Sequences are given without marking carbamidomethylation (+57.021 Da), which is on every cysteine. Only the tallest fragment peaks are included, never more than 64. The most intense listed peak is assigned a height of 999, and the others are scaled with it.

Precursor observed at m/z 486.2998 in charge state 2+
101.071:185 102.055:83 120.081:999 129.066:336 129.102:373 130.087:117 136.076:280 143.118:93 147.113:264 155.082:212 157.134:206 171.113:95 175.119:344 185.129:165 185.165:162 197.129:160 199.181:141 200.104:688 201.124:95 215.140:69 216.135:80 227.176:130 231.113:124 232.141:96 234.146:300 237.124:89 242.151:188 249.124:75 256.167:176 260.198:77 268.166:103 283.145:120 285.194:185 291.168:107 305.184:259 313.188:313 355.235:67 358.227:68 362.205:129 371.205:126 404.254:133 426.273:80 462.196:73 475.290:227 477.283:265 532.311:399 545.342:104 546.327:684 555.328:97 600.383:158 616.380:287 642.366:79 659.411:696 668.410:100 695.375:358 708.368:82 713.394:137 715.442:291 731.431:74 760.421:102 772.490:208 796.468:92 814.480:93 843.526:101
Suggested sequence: GAALIAAVASK
Reliability: confident, 99%
Mods: none; Error: +4.0 ppm; Explained intensity: 44%; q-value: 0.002
Peak annotations:
101.071 185 a2
102.055 83 unassigned
120.081 999 unassigned
129.066 336 b2
129.102 373 y1-H2O
130.087 117 y1-NH3
136.076 280 unassigned
143.118 93 unassigned
147.113 264 y1
155.082 212 unassigned
157.134 206 unassigned
171.113 95 unassigned
175.119 344 unassigned
185.129 165 unassigned
185.165 162 unassigned
197.129 160 unassigned
199.181 141 unassigned
200.104 688 b3
201.124 95 unassigned
215.140 69 unassigned
216.135 80 y2-H2O
227.176 130 unassigned
231.113 124 unassigned
232.141 96 unassigned
234.146 300 y2
237.124 89 unassigned
242.151 188 int AAV
249.124 75 unassigned
256.167 176 int AAL
260.198 77 unassigned
268.166 103 unassigned
283.145 120 unassigned
285.194 185 a4
291.168 107 unassigned
305.184 259 y3
313.188 313 b4
355.235 67 int IAAV
358.227 68 unassigned
362.205 129 unassigned
371.205 126 unassigned
404.254 133 y4
426.273 80 b5
462.196 73 unassigned
475.290 227 y5
477.283 265 unassigned
532.311 399 unassigned
545.342 104 unassigned
546.327 684 y6
555.328 97 unassigned
600.383 158 unassigned
616.380 287 unassigned
642.366 79 unassigned
659.411 696 y7
668.410 100 unassigned
695.375 358 unassigned
708.368 82 unassigned
713.394 137 unassigned
715.442 291 unassigned
731.431 74 unassigned
760.421 102 unassigned
772.490 208 y8
796.468 92 unassigned
814.480 93 unassigned
843.526 101 y9

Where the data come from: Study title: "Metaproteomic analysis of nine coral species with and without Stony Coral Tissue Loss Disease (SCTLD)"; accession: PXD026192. Sample conditions: organism: Pseudodiploria clivosa; material: coral nubbin (tissue with skeleton). The digestion used trypsin. Acquired on Orbitrap Fusion Lumos.